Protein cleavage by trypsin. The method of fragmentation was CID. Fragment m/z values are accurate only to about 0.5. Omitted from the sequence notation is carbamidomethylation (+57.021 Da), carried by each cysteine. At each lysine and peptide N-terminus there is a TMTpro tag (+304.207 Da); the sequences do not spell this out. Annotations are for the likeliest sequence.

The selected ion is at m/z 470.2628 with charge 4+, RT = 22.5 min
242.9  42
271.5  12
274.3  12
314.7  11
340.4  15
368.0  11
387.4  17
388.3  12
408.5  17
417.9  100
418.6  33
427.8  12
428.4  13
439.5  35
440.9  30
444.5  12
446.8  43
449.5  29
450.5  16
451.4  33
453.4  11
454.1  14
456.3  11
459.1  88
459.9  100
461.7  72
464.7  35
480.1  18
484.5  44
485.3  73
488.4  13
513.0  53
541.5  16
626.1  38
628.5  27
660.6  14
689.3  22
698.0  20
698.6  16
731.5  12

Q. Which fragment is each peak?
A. y2 274.3 | y3 387.4 | y4 484.5 | y4++ 242.9 | y5 541.5 | y5++ 271.5 | y6 628.5 | y8++ 427.8 | b5++ 439.5 | b6++ 513.0 | b8++ 626.1 | b8+++ 417.9 | b9+++ 446.8 | b10++ 698.0 | b9-H2O++ 660.6

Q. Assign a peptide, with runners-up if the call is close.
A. ALNHHFPESGPIVR (probable)